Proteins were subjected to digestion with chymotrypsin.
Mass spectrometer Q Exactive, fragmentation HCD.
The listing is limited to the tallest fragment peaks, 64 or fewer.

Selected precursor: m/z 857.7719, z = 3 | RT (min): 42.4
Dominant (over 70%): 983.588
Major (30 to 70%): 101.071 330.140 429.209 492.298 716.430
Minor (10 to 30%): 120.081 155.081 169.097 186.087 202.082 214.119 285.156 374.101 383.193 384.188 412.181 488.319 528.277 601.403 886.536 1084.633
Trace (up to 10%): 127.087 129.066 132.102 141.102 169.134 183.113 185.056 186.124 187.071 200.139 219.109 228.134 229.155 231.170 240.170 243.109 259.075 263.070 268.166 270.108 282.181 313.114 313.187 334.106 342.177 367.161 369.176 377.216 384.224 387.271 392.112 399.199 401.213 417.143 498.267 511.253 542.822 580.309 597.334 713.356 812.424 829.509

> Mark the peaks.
{"immonium Q": 101.071, "internal PG-CO": 127.087, "y1": 132.102, "internal PG": 155.081, "b2-NH3": 185.056, "internal GQ": 186.087, "internal VN-CO": 186.124, "internal DA": 187.071, "internal QV-CO": 200.139, "b2": 202.082, "internal VN": 214.119, "internal QV": 228.134, "y2": 231.170, "internal NQ": 243.109, "internal M[Oxidation]D": 263.070, "internal PGI": 268.166, "internal VGQ": 285.156, "b3-NH3": 313.114, "internal VNV": 313.187, "b3": 330.140, "internal M[Oxidation]DA": 334.106, "internal NQV": 342.177, "internal EM[Oxidation]D-H2O": 374.101, "internal PGID": 383.193, "internal QVVG": 384.224, "y3": 387.271, "internal EM[Oxidation]D": 392.112, "internal GQVN": 399.199, "a4": 401.213, "b4-NH3": 412.181, "b4": 429.209, "y4": 488.319, "y9²⁺": 492.298, "b5-NH3": 511.253, "b5": 528.277, "y10²⁺": 542.822, "y5": 601.403, "b7": 713.356, "y6": 716.430, "b8": 812.424, "y7": 829.509, "y8": 886.536, "y9": 983.588, "y10": 1084.633}

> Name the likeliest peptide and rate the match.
{"SNQVVGQVNVEM[Oxidation]DATPGIDLTRVL": "high, 99%"}

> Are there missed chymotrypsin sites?
Total missed: 1 (after L20).

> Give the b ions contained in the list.
b2, b3, b4, b5, b7 and b8.

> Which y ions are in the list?
y1, y2, y3, y4, y5, y6, y7, y8, y9 and y10.

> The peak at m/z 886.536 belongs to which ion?
m/z 886.536 is due to y8, that is, the last 8 residues (GIDLTRVL), charge 1+.